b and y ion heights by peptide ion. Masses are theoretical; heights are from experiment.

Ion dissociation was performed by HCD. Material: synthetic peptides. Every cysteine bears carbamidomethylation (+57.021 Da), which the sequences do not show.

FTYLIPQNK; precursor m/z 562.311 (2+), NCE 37
147.113 30 y(1)
249.123 100 b(2)
261.156 260 y(2)
389.214 50 y(3)
412.187 50 b(3)
486.267 999 y(4)
525.271 10 b(4)
599.351 150 y(5)
712.435 40 y(6)
875.499 40 y(7)

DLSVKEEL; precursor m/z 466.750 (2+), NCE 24
132.102 133 y(1)
229.118 377 b(2)
316.150 67 b(3)
352.695 22 y(6)^2+
409.237 22 y(7)^2+
518.282 133 y(4)
617.350 144 y(5)
672.356 22 b(6)
704.383 999 y(6)
801.399 155 b(7)

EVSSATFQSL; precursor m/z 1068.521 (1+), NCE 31
132.102 261 y(1)
219.134 130 y(2)
229.118 586 b(2)
316.150 369 b(3)
347.193 890 y(3)
403.182 261 b(4)
474.219 565 b(5)
575.267 999 b(6)
595.309 130 y(5)
722.336 391 b(7)
850.394 348 b(8)
937.426 174 b(9)

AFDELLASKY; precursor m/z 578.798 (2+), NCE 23
182.081 500 y(1)
219.113 470 b(2)
310.176 200 y(2)
334.140 220 b(3)
397.208 310 y(3)
463.182 220 b(4)
468.245 609 y(4)
469.745 20 y(8)^2+
488.261 210 b(9)^2+
543.279 100 y(9)^2+
576.266 360 b(5)
581.329 579 y(5)
689.350 360 b(6)
694.413 280 y(6)
760.388 270 b(7)
823.456 210 y(7)
847.420 220 b(8)
938.483 999 y(8)
975.515 220 b(9)
1085.551 50 y(9)

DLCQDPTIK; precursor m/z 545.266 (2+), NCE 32
147.113 258 y(1)
229.118 274 b(2)
260.197 145 y(2)
361.245 64 y(3)
389.149 145 b(3)
431.210 354 y(7)^2+
458.297 999 y(4)
487.752 16 y(8)^2+
517.208 32 b(4)
573.324 290 y(5)
632.234 32 b(5)
701.383 322 y(6)
861.413 822 y(7)

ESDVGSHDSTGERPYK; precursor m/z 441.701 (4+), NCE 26
147.113 20 y(1)
397.191 140 y(10)^3+
426.202 80 y(11)^3+
445.209 999 y(12)^3+
469.241 30 y(8)^2+
478.232 180 y(13)^3+
516.574 120 y(14)^3+
526.754 80 y(9)^2+
545.585 40 y(15)^3+
595.283 70 y(10)^2+
638.799 20 y(11)^2+
667.310 170 y(12)^2+
716.844 20 y(13)^2+
749.394 20 y(6)

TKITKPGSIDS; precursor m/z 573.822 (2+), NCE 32
106.050 20 y(1)
221.077 110 y(2)
230.150 599 b(2)
343.234 320 b(3)
444.282 90 b(4)
521.301 60 b(10)^2+
523.298 90 y(10)^2+
572.377 60 b(5)
575.267 919 y(6)
703.362 180 y(7)
804.410 619 y(8)
917.494 999 y(9)
926.567 90 b(9)

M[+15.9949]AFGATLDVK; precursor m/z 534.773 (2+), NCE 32
147.113 220 y(1)
219.080 629 b(2)
246.181 549 y(2)
361.208 180 y(3)
366.148 380 b(3)
423.170 10 b(4)
425.737 40 y(8)^2+
474.292 100 y(4)
494.207 20 b(5)
575.340 210 y(5)
646.377 160 y(6)
703.398 999 y(7)
823.365 30 b(8)
850.467 919 y(8)
921.504 220 y(9)

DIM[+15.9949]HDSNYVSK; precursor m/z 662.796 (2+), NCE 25
147.113 150 y(1)
229.118 130 b(2)
234.145 589 y(2)
333.213 150 y(3)
376.154 250 b(3)
475.222 150 y(8)^2+
496.277 50 y(4)
496.693 80 b(8)^2+
513.213 100 b(4)
546.227 30 b(9)^2+
548.740 999 y(9)^2+
589.743 50 b(10)^2+
605.282 380 y(10)^2+
628.240 160 b(5)
697.352 220 y(6)
715.272 30 b(6)
812.378 300 y(7)
829.315 100 b(7)
949.437 509 y(8)
992.378 240 b(8)
1091.446 350 b(9)
1096.473 100 y(9)
1178.478 80 b(10)

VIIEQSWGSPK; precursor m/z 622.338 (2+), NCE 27
213.160 450 b(2)
244.166 80 y(2)
326.244 70 b(3)
331.198 70 y(3)
388.219 70 y(4)
455.286 30 b(4)
516.261 150 y(9)^2+
574.298 40 y(5)
661.330 170 y(6)
789.389 260 y(7)
918.432 509 y(8)
1031.516 999 y(9)
1144.600 50 y(10)